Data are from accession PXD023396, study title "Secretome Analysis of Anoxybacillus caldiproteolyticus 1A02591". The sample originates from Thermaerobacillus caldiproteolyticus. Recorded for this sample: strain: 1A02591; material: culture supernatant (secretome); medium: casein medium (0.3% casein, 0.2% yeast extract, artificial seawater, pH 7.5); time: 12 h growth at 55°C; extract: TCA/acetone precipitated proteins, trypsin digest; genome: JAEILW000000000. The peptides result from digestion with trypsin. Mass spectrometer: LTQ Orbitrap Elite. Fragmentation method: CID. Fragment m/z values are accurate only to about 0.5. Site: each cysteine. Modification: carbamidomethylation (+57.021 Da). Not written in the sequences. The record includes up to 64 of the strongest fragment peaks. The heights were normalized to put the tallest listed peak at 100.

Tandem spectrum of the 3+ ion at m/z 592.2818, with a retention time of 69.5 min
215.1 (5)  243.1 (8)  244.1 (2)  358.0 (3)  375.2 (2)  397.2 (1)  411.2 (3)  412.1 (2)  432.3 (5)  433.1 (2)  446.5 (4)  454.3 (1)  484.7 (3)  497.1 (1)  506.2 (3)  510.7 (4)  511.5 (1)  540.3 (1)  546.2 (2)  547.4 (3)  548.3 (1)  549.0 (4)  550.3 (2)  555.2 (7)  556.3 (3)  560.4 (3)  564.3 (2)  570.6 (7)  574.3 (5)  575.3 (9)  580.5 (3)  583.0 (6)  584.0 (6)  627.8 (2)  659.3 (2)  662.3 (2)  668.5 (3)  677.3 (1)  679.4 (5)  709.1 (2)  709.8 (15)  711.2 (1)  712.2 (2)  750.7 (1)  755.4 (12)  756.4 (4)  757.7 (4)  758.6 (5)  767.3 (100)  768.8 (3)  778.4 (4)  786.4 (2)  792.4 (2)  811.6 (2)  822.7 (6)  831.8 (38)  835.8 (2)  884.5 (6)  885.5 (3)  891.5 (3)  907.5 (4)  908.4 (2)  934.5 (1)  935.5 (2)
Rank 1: IEDYRDVESLNMYK, probability 0.99
Elemental formula: C77H119N19O27S
Precursor error: -0.4 ppm
Intensity explained: 58%
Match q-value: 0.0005
Taxon: Thermaerobacillus caldiproteolyticus
Measured neutral mass: 1773.824 Da
Peaks accounted for: {"215.1": "a2", "243.1": "b2", "555.2": "y4", "556.3": "y4 iso1", "709.8": "y11^2", "755.4": "y6", "756.4": "y6 iso1", "767.3": "y12^2", "792.4": "b6", "831.8": "y13^2", "884.5": "y7", "885.5": "y7 iso1", "891.5": "b7"}